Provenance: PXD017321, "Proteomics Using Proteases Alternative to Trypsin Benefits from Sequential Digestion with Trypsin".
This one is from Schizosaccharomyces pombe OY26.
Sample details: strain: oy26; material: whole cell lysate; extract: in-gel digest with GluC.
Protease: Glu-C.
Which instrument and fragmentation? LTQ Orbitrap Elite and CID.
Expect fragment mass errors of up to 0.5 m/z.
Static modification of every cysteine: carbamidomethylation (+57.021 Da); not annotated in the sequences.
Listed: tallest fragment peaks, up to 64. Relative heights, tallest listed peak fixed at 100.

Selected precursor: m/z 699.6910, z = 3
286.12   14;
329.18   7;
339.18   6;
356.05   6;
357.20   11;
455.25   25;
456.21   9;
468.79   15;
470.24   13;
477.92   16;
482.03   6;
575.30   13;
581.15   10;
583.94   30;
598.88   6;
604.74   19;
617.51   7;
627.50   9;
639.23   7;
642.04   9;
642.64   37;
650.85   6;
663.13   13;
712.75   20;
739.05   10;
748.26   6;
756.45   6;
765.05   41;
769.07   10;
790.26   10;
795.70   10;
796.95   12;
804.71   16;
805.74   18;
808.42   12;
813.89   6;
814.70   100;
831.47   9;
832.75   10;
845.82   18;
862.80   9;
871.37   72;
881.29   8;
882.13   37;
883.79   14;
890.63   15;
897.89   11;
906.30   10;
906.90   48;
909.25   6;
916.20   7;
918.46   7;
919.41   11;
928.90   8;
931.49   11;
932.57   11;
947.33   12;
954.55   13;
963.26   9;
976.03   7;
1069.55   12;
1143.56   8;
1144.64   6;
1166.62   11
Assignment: GDLAIVKFSPN[Deamidated]EQNKHIGE
Conf.: highly likely, 95%
Other candidates: nothing close
Elemental formula: C92H145N25O31; Calculated monoisotopic mass: 2096.0538 Da; Error: -1.3 ppm; Bond coverage: 12 of 18; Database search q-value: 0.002; Species: Staphylococcus aureus; Stretches of unproven order: G1-D2, K7-F8, E12-K15, G18-E19
Fragment assignments:
| m/z | ion |
|---|---|
| 814.70 | y14++ |
| 871.37 | y15++ |
| 906.90 | y16++ |
| 765.05 | y13++ |
| 642.64 | y17+++ |
| 583.94 | y10++ |
| 455.25 | y4+ |
| 477.92 | y8++ |
| 890.63 | b16++ |
| 286.12 | b3+ |
| 954.55 | y8+ |
| 470.24 | b5+ |
| 1069.55 | y9+ |
| 808.42 | y7-NH3+ |
| 947.33 | b17++ |
| 931.49 | b9+ |
| 1166.62 | y10+ |
| 357.20 | b4+ |
| 581.15 | y15+++ |
| 627.50 | y11++ |
| 963.26 | y17++ |
| 456.21 | y4+ isotope |
| 1143.56 | b11+ |
| 329.18 | a4+ |
| 339.18 | b4-H2O+ |
| 1144.64 | b11+ isotope |